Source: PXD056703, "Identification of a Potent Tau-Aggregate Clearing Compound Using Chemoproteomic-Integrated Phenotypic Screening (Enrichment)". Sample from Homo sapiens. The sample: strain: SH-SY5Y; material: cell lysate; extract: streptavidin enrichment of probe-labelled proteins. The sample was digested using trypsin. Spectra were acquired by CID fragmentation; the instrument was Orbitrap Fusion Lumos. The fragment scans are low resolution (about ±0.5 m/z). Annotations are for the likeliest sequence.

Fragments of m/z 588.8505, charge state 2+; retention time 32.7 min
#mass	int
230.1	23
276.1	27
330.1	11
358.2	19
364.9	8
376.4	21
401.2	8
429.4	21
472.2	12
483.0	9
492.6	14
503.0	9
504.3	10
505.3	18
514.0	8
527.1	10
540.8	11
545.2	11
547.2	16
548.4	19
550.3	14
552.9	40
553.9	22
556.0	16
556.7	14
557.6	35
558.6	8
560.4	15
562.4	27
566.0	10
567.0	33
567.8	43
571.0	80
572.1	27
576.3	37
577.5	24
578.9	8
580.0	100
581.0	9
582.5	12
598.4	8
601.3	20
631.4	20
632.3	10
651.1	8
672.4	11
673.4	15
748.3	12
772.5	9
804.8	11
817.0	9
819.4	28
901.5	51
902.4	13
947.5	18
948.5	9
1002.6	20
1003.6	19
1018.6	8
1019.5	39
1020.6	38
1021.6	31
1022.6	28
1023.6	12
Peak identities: y2 (276.1); a1 (330.1); y4 (504.3); b2 (505.3); p-H2O++ (580.0); y6 (672.4); b4 (673.4); b5 (772.5); y7 (819.4); b6 (901.5); b6 iso1 (902.4); b7 (1002.6)
Best candidate: K(+229.16)FPAVETR
Est. probability: 0.80
Also possible: -
Neutral mass: 1175.686 Da